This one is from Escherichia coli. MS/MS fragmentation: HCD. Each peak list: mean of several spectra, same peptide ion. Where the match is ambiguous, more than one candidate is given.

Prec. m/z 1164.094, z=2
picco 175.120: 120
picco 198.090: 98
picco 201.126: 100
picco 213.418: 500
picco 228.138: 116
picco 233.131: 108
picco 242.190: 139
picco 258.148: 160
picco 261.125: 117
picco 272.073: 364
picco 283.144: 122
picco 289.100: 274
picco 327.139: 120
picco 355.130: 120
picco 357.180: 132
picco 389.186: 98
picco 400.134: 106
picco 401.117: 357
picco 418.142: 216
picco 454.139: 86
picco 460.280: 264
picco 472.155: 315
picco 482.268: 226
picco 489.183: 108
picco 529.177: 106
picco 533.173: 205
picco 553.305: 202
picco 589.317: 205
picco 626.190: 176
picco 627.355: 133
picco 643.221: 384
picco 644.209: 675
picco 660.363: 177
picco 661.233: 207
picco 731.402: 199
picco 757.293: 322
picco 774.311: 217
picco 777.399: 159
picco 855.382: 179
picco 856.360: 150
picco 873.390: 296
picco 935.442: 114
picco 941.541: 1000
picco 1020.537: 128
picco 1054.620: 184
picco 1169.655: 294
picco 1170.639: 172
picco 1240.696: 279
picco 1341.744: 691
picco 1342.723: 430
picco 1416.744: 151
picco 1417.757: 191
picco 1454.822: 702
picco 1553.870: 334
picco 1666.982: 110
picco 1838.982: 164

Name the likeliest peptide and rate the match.
QC(+57.02)EAGDLVITADIPLAAEAIEK - 99%

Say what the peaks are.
[(258.148, "y2-H2O"), (272.073, "b2-NH3"), (289.100, "b2"), (357.180, "internal-AGDL"), (400.134, "b3-H2O"), (401.117, "b3-NH3"), (418.142, "b3"), (460.280, "y4"), (472.155, "b4-NH3"), (482.268, "internal-PLAAE"), (489.183, "b4"), (529.177, "b5-NH3"), (553.305, "internal-PLAAEA"), (589.317, "y5"), (643.221, "b6-H2O"), (644.209, "b6-NH3"), (660.363, "y6"), (661.233, "b6"), (731.402, "y7"), (757.293, "b7-NH3"), (774.311, "b7"), (855.382, "b8-H2O"), (856.360, "b8-NH3"), (873.390, "b8"), (941.541, "y9"), (1054.620, "y10"), (1169.655, "y11"), (1170.639, "y11 M+1"), (1240.696, "y12"), (1341.744, "y13"), (1454.822, "y14"), (1553.870, "y15"), (1666.982, "y16")]

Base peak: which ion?
At m/z 941.541 the ion is y9, which denotes the last 9 residues (PLAAEAIEK), charge 1+.